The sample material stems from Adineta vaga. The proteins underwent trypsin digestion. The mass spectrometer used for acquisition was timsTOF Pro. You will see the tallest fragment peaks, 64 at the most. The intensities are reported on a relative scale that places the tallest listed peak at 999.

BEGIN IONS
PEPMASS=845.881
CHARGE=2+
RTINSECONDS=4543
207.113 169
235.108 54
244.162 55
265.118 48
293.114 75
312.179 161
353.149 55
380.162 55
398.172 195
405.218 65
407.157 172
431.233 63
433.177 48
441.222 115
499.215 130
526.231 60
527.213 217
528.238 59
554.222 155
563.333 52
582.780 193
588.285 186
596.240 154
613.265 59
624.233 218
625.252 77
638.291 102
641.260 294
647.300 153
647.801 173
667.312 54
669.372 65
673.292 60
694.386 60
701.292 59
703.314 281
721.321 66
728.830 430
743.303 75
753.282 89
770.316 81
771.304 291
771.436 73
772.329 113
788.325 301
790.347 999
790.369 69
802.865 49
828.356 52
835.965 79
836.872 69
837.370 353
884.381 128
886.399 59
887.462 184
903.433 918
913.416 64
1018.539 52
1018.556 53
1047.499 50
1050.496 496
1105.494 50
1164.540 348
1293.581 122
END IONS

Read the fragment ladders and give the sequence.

Precursor record: m/z 845.881 | charge 2+ | neutral mass 1689.747 Da.

y-ion series, C-terminus onward, starting at 19.018 (water plus a proton):
y2 312.179: +293.161 = a gap consistent with H + R
y3 441.222: +129.043 = E
y4 588.285: +147.063 = F
y5 703.314: +115.029 = D
y6 790.347: +87.033 = S
y7 903.433: +113.086 = L/I
y8 1050.496: +147.063 = F
y9 1164.540: +114.044 = N
y10 1293.581: +129.041 = E
What remains between the final y ion and the whole peptide (MH+)? 397.17 = an unread stretch

b series (read from the N-terminus; start 1.007, a proton):
b2 235.108: +234.101 = a gap consistent with A + Y, or F + S, or H + P
b3 398.172: +163.064 = Y
b4 527.213: +129.041 = E
b5 641.260: +114.047 = N
b6 788.325: +147.065 = F

Putting the steps together: [gap 234.101]YENFLSDFE[gap 293.161]. This is not a full sequence. L stands for leucine or isoleucine, which have the same mass.

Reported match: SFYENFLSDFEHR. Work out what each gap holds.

The gap of 234.101 is SF, calculated 234.100.
The gap of 293.161 is HR, calculated 293.160.
Total: 1689.742 Da calculated, 1689.747 Da from the precursor.

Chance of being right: 99%
Marked peaks:
207.113  a2
235.108  b2
265.118  int(YE-CO)
293.114  int(YE)
312.179  y2
380.162  b3-H2O
398.172  b3
407.157  int(YEN)
441.222  y3
499.215  a4
527.213  b4
554.222  int(FYEN)
582.780  y9++
588.285  y4
613.265  a5
624.233  b5-NH3
638.291  y10-H2O++
641.260  b5
647.300  y10++
647.801  y10++ isotope
703.314  y5
728.830  y11++
770.316  b6-H2O
771.304  b6-NH3
772.329  y6-H2O
788.325  b6
790.347  y6
836.872  precursor-H2O++
837.370  precursor-NH3++
884.381  b7-NH3
886.399  y7-NH3
903.433  y7
1050.496  y8
1164.540  y9
1293.581  y10